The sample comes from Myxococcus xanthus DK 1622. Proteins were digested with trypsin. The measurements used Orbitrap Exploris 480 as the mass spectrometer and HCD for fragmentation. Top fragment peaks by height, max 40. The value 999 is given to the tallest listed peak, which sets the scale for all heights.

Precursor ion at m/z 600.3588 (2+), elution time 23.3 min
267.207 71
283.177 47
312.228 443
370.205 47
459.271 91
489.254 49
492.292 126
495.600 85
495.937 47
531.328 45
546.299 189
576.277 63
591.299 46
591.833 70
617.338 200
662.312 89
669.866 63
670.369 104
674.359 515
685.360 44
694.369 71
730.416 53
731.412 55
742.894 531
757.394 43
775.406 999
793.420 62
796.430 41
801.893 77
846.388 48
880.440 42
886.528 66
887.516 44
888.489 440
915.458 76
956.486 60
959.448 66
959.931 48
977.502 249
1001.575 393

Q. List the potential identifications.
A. VVLITGASGGIGR
Estimated probability: 99%

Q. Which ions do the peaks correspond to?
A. 459.271 is y5+, 546.299 is y6+, 617.338 is y7+, 674.359 is y8+, 775.406 is y9+, 888.489 is y10+, 1001.575 is y11+, 312.228 is b3+, 757.394 is y9-H2O+

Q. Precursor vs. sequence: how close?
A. Theoretical m/z 600.3590; mass error -0.3 ppm.